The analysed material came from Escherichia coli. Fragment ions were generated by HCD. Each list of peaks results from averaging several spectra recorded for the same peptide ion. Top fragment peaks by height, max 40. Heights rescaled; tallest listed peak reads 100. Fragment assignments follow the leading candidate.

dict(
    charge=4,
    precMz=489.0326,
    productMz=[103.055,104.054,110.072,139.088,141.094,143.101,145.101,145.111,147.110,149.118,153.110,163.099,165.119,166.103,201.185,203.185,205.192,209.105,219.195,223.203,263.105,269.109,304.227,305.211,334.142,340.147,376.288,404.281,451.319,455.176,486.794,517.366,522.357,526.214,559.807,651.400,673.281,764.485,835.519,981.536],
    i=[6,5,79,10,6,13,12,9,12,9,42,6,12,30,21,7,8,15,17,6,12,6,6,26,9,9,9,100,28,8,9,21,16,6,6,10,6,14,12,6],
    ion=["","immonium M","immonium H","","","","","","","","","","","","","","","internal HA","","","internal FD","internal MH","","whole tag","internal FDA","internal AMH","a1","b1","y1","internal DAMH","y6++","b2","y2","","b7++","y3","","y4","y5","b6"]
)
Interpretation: [iTRAQ8plex]-VIFDAMHALEAK[iTRAQ8plex], probability 99%
Matched intensity: 62% | Cleavages seen: 8 of 11 | Protein: PEP-dependent dihydroxyacetone kinase, phosphoryl donor subunit DhaM (dhaM, P37349) | Location: 120-131 | Organism: Escherichia coli